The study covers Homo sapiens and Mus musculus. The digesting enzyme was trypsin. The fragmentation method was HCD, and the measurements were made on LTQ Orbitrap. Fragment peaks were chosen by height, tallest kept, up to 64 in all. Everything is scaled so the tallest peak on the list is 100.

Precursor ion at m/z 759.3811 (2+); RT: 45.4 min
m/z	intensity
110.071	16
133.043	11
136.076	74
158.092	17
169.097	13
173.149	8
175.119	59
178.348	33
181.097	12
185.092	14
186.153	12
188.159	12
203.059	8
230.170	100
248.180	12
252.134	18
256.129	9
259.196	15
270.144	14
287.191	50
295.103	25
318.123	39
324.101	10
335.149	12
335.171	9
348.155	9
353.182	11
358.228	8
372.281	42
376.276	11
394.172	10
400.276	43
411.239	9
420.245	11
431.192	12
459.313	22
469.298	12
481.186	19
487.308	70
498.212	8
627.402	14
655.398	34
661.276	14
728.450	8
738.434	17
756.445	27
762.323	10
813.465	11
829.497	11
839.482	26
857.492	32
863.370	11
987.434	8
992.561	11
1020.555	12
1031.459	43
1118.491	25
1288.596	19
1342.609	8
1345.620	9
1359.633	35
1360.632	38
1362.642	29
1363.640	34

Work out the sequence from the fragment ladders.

Neutral mass 1516.748 Da (precursor m/z 759.3811, 2+).

y ions, from the C-terminus, starting at water plus a proton (19.018):
y1 175.119: +156.101 = R
y2 335.149: +160.030 = C(+57.02)
y3 498.212: +163.063 = Y
y4 661.276: +163.064 = Y
y5 762.323: +101.047 = T
y6 863.370: +101.047 = T
y8 1031.459: +168.089 = tentatively A + P, order unknown
y9 1118.491: +87.032 = S
Last y ion to whole peptide (MH+): 399.26 = tentatively A + V, or G + L/I, after taking off the terminal +229.16, order unknown

Here is the b series, read from the N-terminus and starting from a proton (1.007):
b1 287.191: +286.184 = G with the terminal +229.16
b2 400.276: +113.085 = L/I
b3 487.308: +87.032 = S
b5 655.398: +168.090 = tentatively A + P, order unknown
b6 756.445: +101.047 = T
b7 857.492: +101.047 = T
b8 1020.555: +163.063 = Y
Last b ion to whole peptide (MH+, less water): 479.19 = a gap that this step does not resolve

From these steps alone: (tmt)-GLS<168.090>TTYYC(cam)R. Any L could be I.

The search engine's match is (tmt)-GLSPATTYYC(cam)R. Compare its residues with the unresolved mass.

The gap of 168.090 is PA, calculated 168.090.
Whole peptide: calculated 1516.755 Da, measured 1516.748.

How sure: 99%
Ions assigned: imm(C(cam)) (133.04); imm(Y) (136.08); y1-NH3 (158.09); internal PA (169.10); y1 (175.12); internal SP (185.09); tag ion (230.17); internal PAT-H2O (252.13); internal SPA (256.13); a1 (259.20); internal PAT (270.14); b1 (287.19); y2-NH3 (318.12); internal YC(cam) (324.10); y2 (335.15); a2 (372.28); b2 (400.28); a3 (459.31); b3-H2O (469.30); y3-NH3 (481.19); b3 (487.31); y3 (498.21); a5 (627.40); b5 (655.40); y4 (661.28); a6 (728.45); b6-H2O (738.43); b6 (756.45); y5 (762.32); a7 (829.50); b7-H2O (839.48); b7 (857.49); y6 (863.37); a8 (992.56); b8 (1020.56); y8 (1031.46); y9 (1118.49)